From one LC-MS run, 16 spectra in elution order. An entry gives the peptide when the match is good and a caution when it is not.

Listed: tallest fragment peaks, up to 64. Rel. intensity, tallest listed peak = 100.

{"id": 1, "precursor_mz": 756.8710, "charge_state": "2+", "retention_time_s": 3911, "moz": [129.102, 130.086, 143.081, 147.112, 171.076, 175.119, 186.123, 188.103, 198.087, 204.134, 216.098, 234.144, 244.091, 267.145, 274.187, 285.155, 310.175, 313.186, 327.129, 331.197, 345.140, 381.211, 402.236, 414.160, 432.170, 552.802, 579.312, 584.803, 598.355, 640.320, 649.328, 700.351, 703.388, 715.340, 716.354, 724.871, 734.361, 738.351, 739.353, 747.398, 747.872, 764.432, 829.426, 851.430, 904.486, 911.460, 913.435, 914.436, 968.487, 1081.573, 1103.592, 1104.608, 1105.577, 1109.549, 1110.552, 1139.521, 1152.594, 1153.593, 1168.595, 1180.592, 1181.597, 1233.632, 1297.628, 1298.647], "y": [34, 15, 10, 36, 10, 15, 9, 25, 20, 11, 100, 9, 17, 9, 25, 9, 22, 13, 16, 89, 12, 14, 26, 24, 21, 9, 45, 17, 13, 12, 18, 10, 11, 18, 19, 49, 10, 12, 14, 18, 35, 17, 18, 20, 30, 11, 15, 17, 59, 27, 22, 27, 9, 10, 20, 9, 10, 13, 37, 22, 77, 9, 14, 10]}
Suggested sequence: NTESLGM(+15.99)K(+57.02)PTAYK (moderate)
Fragment assignments: 129.10 is y1-H2O; 130.09 is y1-NH3; 147.11 is y1; 188.10 is a2; 198.09 is b2-H2O; 216.10 is b2; 310.18 is y2; 327.13 is b3-H2O; 345.14 is b3; 381.21 is y3; 414.16 is b4-H2O; 432.17 is b4; 552.80 is y10-CH4SO++; 579.31 is y5; 584.80 is y10++; 640.32 is y11-H2O++; 649.33 is y11++; 724.87 is precursor-CH4SO++; 747.40 is y6-NH3; 747.87 is precursor-H2O++; 764.43 is y6; 904.49 is y8-CH4SO; 911.46 is y7; 968.49 is y8; 1081.57 is y9; 1104.61 is y10-CH4SO; 1168.60 is y10; 1297.63 is y11

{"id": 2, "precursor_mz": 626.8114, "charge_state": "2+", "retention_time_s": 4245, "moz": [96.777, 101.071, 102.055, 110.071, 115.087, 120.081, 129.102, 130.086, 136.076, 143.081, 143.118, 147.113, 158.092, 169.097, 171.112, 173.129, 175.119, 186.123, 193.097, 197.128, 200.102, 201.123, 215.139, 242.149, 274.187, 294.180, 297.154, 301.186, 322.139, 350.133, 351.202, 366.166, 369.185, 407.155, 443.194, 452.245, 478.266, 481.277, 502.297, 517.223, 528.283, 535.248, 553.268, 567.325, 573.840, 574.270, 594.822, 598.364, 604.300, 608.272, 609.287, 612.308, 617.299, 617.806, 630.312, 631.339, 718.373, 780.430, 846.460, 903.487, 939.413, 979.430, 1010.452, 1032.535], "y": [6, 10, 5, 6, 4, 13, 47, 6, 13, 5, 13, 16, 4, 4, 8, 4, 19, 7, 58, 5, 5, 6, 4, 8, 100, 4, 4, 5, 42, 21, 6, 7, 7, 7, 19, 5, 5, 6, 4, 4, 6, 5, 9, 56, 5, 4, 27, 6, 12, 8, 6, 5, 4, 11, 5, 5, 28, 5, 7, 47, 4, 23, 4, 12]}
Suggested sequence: (+57.02)-YEGKSELDVR (moderate)
Fragment assignments: 102.06 is E immonium; 136.08 is Y immonium; 158.09 is y1-NH3; 175.12 is y1; 186.12 is int. GK; 193.10 is a1; 274.19 is y2; 322.14 is a2; 350.13 is b2; 407.16 is b3; 452.25 is y8++; 502.30 is y4; 535.25 is b4; 617.81 is precursor-H2O++; 631.34 is y5; 718.37 is y6; 846.46 is y7; 903.49 is y8; 979.43 is b8; 1032.54 is y9

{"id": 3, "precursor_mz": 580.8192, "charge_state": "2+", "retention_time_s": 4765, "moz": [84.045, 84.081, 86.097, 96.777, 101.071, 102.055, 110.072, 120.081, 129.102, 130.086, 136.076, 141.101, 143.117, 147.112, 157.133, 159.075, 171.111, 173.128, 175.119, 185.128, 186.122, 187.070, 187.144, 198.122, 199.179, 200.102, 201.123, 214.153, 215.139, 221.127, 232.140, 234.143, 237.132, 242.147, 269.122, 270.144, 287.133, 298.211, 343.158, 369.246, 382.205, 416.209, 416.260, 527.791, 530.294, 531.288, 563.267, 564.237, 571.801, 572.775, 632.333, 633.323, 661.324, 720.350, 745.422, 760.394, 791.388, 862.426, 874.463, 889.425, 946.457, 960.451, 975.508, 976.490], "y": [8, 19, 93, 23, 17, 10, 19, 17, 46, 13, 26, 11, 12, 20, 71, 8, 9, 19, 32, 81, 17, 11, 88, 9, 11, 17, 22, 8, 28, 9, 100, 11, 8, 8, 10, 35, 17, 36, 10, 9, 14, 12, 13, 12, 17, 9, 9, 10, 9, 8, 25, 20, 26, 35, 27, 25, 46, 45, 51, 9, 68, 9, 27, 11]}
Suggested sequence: TK(+57.02)EITDALGR (weak); (+57.02)-TKEITDALGR (very weak)
Fragment assignments, assuming the first: 84.05 is E-H2O immonium; 86.10 is L/I immonium; 102.06 is E immonium; 175.12 is y1; 232.14 is y2; 242.15 is int. ALG; 270.14 is b2-NH3; 416.21 is b3; 416.26 is y4; 530.29 is y9++; 531.29 is y5; 632.33 is y6; 745.42 is y7; 874.46 is y8

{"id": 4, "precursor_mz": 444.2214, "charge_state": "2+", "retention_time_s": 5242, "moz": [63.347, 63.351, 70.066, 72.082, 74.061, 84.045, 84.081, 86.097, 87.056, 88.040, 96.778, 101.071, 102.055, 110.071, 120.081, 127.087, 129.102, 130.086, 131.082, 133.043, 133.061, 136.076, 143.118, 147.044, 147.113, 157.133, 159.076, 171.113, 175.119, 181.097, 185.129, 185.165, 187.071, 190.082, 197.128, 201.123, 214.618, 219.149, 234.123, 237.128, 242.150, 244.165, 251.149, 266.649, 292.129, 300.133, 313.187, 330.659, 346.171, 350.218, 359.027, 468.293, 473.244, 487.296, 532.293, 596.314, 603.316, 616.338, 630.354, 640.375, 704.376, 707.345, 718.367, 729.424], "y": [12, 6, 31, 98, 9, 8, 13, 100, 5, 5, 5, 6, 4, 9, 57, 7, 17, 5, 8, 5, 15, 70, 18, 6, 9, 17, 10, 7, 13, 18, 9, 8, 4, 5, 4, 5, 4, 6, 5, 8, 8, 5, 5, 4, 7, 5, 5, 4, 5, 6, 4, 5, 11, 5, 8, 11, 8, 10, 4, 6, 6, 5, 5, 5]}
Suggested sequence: YQLHVGGN (weak)
Fragment assignments: 72.08 is V immonium; 84.05 is Q-NH3 immonium; 86.10 is L/I immonium; 87.06 is N immonium; 101.07 is Q immonium; 110.07 is H immonium; 133.06 is y1; 136.08 is Y immonium; 190.08 is y2; 242.15 is int. QL; 251.15 is int. LH; 292.13 is b2; 346.17 is y4; 350.22 is int. LHV; 596.31 is y6; 707.35 is y7-NH3

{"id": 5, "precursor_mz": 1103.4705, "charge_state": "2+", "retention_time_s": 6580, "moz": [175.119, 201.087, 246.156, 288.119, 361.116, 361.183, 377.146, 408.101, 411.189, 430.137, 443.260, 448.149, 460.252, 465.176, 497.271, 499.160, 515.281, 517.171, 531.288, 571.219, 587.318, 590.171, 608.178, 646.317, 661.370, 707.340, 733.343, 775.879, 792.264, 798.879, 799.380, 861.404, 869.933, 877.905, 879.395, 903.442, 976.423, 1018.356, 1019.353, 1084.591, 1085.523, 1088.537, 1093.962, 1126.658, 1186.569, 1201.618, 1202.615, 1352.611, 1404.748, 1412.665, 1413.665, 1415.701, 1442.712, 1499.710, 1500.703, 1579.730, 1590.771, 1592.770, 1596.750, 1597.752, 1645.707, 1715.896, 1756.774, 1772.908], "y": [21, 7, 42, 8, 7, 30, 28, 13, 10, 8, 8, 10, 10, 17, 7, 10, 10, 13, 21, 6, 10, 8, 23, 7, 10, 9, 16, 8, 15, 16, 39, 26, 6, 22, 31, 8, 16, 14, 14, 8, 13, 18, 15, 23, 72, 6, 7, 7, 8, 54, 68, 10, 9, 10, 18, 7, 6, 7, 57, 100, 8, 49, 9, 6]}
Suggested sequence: AESC(+57.02)C(+57.02)PSPEPLDQSDAVDAR as its M+2 isotope (very strong)
Bond coverage: 15 of 19
Fragment assignments: 175.12 is y1; 201.09 is b2; 246.16 is y2; 288.12 is b3; 361.18 is y3; 408.10 is int. SC(+57.02)C(+57.02); 411.19 is int. PSPE; 430.14 is b4-H2O; 448.15 is b4; 460.25 is y4; 531.29 is y5; 590.17 is b5-H2O; 608.18 is b5; 646.32 is y6; 733.34 is y7; 792.26 is b7; 798.88 is y15++; 799.38 is y15++ iso1; 861.40 is y8; 976.42 is y9; 1018.36 is b9; 1019.35 is b9 iso1; 1186.57 is y11; 1412.67 is y13; 1413.67 is y13 iso1; 1579.73 is y15-NH3; 1596.75 is y15; 1597.75 is y15 iso1; 1756.77 is y16

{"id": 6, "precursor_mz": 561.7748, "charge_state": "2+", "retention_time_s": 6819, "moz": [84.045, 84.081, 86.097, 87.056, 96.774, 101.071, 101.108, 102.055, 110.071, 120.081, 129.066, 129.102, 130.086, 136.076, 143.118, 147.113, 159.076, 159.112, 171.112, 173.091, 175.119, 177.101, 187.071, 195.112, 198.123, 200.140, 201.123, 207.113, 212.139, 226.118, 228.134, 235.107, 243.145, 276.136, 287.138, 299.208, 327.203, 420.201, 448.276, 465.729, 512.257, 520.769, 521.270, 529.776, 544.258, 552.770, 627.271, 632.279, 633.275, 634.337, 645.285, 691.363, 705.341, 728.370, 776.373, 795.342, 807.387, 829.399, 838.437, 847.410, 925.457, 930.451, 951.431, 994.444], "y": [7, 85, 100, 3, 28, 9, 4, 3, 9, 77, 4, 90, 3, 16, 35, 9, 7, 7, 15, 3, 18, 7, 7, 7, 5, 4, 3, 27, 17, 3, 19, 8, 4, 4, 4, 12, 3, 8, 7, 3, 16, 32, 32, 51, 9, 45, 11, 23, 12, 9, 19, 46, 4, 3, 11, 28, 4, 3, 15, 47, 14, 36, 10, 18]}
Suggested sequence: GLGVYPDNMR as its M+1 isotope (moderate)
Fragment assignments: 86.10 is L/I immonium; 87.06 is N immonium; 136.08 is Y immonium; 143.12 is a2; 171.11 is b2; 175.12 is y1; 200.14 is a3; 228.13 is b3; 299.21 is a4; 327.20 is b4; 420.20 is y3; 632.28 is y5; 795.34 is y6; 951.43 is y8

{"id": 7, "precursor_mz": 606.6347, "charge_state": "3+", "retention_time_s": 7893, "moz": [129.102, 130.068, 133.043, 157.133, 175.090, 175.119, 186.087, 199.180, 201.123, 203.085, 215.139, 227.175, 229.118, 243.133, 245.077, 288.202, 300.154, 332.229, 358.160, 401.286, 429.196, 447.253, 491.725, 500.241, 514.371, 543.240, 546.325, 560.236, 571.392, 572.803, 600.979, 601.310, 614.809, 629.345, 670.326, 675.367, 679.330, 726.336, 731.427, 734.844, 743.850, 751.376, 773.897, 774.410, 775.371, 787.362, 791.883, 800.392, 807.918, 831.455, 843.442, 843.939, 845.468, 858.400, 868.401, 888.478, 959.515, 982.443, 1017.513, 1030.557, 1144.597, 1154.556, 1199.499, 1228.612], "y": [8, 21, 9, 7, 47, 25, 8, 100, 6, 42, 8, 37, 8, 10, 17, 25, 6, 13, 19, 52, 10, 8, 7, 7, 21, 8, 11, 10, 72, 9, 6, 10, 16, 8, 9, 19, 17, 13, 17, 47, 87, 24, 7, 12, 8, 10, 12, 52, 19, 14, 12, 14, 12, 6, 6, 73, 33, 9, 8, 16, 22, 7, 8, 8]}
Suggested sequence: LLEEGM(+57.02)AGDNC(+57.02)GLLLR (very weak); LLE(+57.02)EGMAGDNC(+57.02)GLLLR (very weak); LLEE(+57.02)GMAGDNC(+57.02)GLLLR (very weak)
Fragment assignments, assuming the first: 133.04 is C(cam) immonium; 175.12 is y1; 199.18 is a2; 227.18 is b2; 288.20 is y2; 401.29 is y3; 429.20 is int. LEEG; 514.37 is y4; 571.39 is y5; 731.43 is y6; 787.36 is y14-H2O++; 845.47 is y7; 858.40 is b8; 1017.51 is y9

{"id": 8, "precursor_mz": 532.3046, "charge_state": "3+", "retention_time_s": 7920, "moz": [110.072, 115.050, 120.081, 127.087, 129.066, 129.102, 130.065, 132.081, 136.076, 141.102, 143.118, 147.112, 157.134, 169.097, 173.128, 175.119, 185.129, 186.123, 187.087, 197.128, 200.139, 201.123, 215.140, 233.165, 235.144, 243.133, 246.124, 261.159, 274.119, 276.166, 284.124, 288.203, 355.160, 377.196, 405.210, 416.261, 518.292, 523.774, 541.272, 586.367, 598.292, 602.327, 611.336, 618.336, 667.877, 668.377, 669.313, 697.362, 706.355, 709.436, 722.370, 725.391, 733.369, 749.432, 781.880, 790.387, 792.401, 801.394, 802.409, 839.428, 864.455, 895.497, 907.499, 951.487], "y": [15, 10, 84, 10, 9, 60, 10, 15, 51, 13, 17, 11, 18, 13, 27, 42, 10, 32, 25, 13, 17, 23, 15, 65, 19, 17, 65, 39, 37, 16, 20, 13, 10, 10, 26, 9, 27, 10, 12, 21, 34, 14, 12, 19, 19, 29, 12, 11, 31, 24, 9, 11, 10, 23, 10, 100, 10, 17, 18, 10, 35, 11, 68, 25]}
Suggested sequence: IFIEGKPLVGPGPDR (very strong)
Bond coverage: 7 of 14
Fragment assignments: 120.08 is F immonium; 175.12 is y1; 233.17 is a2; 261.16 is b2; 541.27 is y5; 598.29 is y6; 602.33 is y12-H2O++; 611.34 is y12++; 667.88 is y13++; 668.38 is y13++ iso1; 697.36 is y7; 907.50 is y9

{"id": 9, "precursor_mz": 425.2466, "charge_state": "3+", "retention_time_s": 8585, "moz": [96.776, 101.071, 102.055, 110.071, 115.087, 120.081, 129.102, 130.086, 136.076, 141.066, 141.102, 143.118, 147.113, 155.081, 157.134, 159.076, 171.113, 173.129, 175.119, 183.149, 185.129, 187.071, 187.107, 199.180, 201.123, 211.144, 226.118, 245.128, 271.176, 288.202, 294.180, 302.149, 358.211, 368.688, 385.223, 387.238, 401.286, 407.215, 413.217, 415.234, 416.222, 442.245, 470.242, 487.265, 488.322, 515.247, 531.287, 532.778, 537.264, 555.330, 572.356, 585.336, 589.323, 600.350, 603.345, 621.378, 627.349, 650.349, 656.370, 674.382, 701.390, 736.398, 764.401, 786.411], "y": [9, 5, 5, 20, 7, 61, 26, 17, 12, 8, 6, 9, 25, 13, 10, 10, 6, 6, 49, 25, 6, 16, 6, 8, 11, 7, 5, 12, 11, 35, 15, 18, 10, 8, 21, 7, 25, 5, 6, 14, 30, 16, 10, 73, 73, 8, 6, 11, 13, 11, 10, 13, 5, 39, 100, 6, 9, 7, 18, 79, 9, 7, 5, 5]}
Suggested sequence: (+57.02)-KGPFIADSLLR (weak); K(+57.02)GPFIADSLLR (very weak)
Fragment assignments, assuming the first: 120.08 is F immonium; 155.08 is int. GP; 157.13 is int. IA-CO; 159.08 is int. AD-CO; 173.13 is int. SL-CO; 175.12 is y1; 185.13 is int. IA; 187.07 is int. AD; 201.12 is int. SL; 226.12 is b2-NH3; 245.13 is int. PF; 271.18 is y2-NH3; 288.20 is y2; 302.15 is int. GPF; 358.21 is int. PFI; 401.29 is y3; 415.23 is int. GPFI; 470.24 is b4-NH3; 487.27 is b4; 488.32 is y4; 572.36 is a5; 585.34 is y5-H2O; 600.35 is b5; 603.35 is y5; 656.37 is y6-H2O; 674.38 is y6; 786.41 is b7

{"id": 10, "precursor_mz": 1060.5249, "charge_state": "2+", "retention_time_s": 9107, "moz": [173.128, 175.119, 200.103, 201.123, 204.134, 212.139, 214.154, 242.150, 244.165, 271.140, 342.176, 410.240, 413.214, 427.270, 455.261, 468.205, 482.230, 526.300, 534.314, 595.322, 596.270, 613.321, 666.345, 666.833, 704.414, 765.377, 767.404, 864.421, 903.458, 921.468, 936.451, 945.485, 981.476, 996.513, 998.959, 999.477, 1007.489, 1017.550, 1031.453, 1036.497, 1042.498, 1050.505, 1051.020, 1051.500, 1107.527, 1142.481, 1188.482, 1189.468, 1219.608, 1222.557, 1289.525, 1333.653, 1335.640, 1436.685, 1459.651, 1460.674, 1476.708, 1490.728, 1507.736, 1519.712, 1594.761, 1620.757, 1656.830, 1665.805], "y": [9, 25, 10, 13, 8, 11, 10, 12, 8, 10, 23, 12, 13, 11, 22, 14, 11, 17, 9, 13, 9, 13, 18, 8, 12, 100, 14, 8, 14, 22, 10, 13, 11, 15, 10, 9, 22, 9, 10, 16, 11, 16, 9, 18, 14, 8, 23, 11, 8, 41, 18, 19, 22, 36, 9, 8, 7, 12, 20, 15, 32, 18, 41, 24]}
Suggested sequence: GAAAALASATIDADGVP(+15.99)SGYTPK (weak); GAAAALASATIDADGVPSGYTP(+15.99)K (very weak)
Fragment assignments, assuming the first: 200.10 is b3; 244.17 is y2; 271.14 is b4; 342.18 is b5; 455.26 is b6; 526.30 is b7; 595.32 is b8-H2O; 765.38 is y7; 767.40 is b10-H2O; 903.46 is y9-H2O; 921.47 is y9; 1036.50 is y10; 1107.53 is y11; 1222.56 is y12; 1335.64 is y13; 1436.69 is y14; 1507.74 is y15; 1594.76 is y16; 1665.81 is y17

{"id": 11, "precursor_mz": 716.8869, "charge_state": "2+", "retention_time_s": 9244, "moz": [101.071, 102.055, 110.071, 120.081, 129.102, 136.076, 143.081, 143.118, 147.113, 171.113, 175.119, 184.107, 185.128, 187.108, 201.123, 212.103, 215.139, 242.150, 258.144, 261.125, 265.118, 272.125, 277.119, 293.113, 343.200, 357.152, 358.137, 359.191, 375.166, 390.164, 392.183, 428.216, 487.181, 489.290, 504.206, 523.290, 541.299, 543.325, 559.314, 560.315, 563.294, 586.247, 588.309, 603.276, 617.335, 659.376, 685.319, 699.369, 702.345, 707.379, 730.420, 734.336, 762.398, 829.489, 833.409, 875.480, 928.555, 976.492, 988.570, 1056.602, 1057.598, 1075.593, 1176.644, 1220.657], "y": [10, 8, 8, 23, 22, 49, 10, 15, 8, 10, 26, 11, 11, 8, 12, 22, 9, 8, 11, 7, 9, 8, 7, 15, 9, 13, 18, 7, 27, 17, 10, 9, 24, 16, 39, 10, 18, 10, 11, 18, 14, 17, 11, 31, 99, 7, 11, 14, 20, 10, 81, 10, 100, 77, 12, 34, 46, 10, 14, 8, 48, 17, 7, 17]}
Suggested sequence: NPYEVVIGAGGLSR as its M+1 isotope (very strong)
Bond coverage: 8 of 13
Fragment assignments: 102.06 is E immonium; 136.08 is Y immonium; 143.12 is int. IG-CO; 171.11 is int. IG; 175.12 is y1; 184.11 is a2; 201.12 is int. LS; 212.10 is b2; 242.15 is int. IGA; 258.14 is int. GLS; 261.13 is int. PY; 265.12 is int. YE-CO; 293.11 is int. YE; 357.15 is b3-H2O; 358.14 is b3-NH3; 375.17 is b3; 390.16 is int. PYE; 392.18 is int. YEV; 487.18 is b4-NH3; 504.21 is b4; 560.32 is y6; 586.25 is b5-NH3; 603.28 is b5; 617.34 is y7; 685.32 is b6-NH3; 702.35 is b6; 707.38 is precursor-H2O++; 730.42 is y8; 829.49 is y9; 928.56 is y10; 1057.60 is y11; 1220.66 is y12

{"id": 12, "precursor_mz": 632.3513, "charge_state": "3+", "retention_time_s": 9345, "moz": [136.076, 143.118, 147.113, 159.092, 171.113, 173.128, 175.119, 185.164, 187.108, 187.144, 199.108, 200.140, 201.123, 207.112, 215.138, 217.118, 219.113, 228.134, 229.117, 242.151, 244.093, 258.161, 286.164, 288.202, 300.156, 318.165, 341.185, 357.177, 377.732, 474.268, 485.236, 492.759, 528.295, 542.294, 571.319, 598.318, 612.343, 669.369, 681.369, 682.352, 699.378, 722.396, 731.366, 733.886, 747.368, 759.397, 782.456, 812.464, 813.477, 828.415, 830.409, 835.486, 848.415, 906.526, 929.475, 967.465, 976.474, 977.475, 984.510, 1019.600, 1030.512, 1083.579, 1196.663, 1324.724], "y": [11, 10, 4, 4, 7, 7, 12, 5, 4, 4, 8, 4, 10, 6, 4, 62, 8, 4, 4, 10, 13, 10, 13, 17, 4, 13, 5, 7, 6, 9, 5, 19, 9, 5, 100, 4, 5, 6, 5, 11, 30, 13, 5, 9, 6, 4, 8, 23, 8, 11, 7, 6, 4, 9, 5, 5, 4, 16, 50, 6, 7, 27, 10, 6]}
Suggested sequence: INRVEGLSDVLQPGEIR (very strong)
Bond coverage: 11 of 16
Fragment assignments: 143.12 is int. GL-CO; 171.11 is int. GL; 173.13 is int. LS-CO; 175.12 is y1; 200.14 is a2; 201.12 is int. LS; 228.13 is b2; 229.12 is int. VE; 242.15 is int. LQ; 286.16 is y5++; 288.20 is y2; 300.16 is int. EGL; 341.19 is y6-H2O++; 474.27 is y4; 492.76 is b9++; 542.29 is b10++; 571.32 is y5; 612.34 is b5; 669.37 is b6; 681.37 is y6-H2O; 682.35 is y6-NH3; 699.38 is y6; 782.46 is b7; 812.46 is y7; 984.51 is b9; 1083.58 is b10; 1196.66 is b11; 1324.72 is b12

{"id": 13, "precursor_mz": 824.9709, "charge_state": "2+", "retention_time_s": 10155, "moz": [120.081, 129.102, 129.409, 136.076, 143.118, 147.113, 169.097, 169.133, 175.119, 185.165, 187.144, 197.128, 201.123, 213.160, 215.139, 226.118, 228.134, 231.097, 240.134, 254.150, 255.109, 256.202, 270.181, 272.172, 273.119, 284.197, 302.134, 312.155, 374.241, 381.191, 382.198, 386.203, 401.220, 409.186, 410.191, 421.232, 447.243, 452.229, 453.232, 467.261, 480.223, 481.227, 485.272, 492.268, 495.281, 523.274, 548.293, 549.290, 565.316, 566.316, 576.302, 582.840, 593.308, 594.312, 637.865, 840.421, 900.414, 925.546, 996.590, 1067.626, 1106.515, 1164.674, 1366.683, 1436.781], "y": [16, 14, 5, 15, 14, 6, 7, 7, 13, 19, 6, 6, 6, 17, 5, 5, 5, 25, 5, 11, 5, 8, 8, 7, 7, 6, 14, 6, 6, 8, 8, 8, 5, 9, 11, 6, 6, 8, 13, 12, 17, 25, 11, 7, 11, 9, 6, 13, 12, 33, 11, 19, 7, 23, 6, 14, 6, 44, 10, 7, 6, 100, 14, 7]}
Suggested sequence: LVGSQPAAPQLLEGLR (strong)
Bond coverage: 7 of 15
Fragment assignments: 175.12 is y1; 185.17 is a2; 213.16 is b2; 240.13 is int. PAA; 255.11 is int. GSQ-H2O; 270.18 is b3; 273.12 is int. GSQ; 467.26 is b5-H2O; 485.27 is b5; 582.84 is y11++; 637.87 is y12-H2O++; 925.55 is y8; 996.59 is y9; 1067.63 is y10; 1164.67 is y11; 1436.78 is y14

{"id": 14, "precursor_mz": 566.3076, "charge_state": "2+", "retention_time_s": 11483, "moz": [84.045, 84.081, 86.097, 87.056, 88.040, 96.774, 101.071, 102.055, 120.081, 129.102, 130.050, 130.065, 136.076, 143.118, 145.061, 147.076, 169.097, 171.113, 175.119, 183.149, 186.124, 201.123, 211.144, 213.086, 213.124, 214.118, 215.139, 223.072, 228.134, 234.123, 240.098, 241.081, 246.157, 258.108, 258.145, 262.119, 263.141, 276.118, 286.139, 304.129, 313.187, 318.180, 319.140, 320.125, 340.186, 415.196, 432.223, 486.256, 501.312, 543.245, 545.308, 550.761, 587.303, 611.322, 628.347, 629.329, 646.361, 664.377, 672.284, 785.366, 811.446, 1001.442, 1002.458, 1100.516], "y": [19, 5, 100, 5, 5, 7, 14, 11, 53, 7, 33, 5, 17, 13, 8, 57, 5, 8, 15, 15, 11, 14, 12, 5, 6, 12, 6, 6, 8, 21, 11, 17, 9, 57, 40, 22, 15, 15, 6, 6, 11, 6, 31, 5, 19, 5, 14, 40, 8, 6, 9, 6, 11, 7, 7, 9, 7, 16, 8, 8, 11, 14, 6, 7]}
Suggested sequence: NFGLLTPIEQ (very strong)
Bond coverage: 7 of 9
Fragment assignments: 84.05 is E-H2O immonium; 86.10 is L/I immonium; 87.06 is a1; 101.07 is Q immonium; 102.06 is E immonium; 120.08 is F immonium; 130.05 is y1-NH3; 143.12 is int. GL-CO; 147.08 is y1; 171.11 is int. GL; 183.15 is int. PI-CO; 211.14 is int. PI; 215.14 is int. LT; 234.12 is a2; 258.11 is y2-H2O; 262.12 is b2; 276.12 is y2; 318.18 is int. FGL; 319.14 is b3; 340.19 is int. PIE; 415.20 is b4-NH3; 432.22 is b4; 486.26 is y4; 545.31 is b5; 587.30 is y5; 628.35 is b6-H2O; 629.33 is b6-NH3; 646.36 is b6

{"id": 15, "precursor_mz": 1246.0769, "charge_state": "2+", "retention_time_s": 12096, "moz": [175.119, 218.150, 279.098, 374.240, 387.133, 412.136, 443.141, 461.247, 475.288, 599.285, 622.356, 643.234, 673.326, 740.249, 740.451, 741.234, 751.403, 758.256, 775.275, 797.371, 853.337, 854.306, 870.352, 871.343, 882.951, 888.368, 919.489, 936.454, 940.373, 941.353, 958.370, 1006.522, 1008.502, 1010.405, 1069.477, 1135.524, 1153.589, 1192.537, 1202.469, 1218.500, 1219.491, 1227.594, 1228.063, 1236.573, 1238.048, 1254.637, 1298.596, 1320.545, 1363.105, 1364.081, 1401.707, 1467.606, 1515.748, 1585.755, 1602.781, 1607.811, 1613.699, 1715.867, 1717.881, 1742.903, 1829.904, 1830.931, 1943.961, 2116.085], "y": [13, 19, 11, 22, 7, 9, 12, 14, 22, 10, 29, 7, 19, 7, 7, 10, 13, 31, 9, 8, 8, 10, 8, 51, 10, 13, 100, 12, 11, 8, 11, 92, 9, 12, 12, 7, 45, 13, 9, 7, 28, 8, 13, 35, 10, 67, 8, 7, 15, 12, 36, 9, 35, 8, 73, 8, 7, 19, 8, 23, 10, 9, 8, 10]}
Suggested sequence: QDDTSNNLSNFTFSPAEFTGVAK as its M+1 isotope (very strong)
Bond coverage: 15 of 22
Fragment assignments: 218.15 is y2; 374.24 is y4; 443.14 is b4-NH3; 475.29 is y5; 622.36 is y6; 643.23 is b6-H2O; 751.40 is y7; 758.26 is b7-NH3; 870.35 is b8-H2O; 871.34 is b8-NH3; 888.37 is b8; 919.49 is y9; 958.37 is b9-NH3; 1006.52 is y10; 1153.59 is y11; 1218.50 is b11-H2O; 1219.49 is b11-NH3; 1236.57 is precursor-H2O++; 1254.64 is y12; 1320.55 is b12-NH3; 1401.71 is y13; 1467.61 is b13-NH3; 1515.75 is y14; 1585.76 is y15-NH3; 1602.78 is y15; 1715.87 is y16; 1829.90 is y17; 1943.96 is y18

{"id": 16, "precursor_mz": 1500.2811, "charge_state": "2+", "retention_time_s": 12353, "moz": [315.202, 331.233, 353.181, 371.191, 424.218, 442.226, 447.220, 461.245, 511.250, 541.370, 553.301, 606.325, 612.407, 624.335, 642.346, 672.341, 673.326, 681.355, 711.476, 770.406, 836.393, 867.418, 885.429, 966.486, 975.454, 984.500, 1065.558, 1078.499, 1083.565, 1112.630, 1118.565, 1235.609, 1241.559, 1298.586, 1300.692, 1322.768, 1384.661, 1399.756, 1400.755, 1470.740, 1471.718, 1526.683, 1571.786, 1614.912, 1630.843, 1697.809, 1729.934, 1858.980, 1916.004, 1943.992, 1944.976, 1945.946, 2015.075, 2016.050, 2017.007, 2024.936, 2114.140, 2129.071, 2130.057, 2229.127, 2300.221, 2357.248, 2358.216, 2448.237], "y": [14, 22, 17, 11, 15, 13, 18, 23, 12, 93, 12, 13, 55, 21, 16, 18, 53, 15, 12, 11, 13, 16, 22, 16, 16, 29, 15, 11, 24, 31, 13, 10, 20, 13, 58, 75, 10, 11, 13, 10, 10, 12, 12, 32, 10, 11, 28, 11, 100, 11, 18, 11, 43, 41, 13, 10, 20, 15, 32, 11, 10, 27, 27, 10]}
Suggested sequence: AQLDAASLVGGAGDAATEVPGASLAEVNFPAK as its M+2 isotope (weak)
Fragment assignments: 315.20 is y3; 770.41 is b8; 966.49 is b11-NH3; 1300.69 is y13; 1399.76 is y14; 1400.76 is y14 iso1; 1697.81 is b19; 1943.99 is y20; 2129.07 is y23; 2130.06 is y23 iso1

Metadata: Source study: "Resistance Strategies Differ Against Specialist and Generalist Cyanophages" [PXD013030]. The sample: organism: Synechococcus; treatment: cyanophage infection. The sample was digested using trypsin. Peptides were fragmented with HCD and the spectra were recorded on Q Exactive.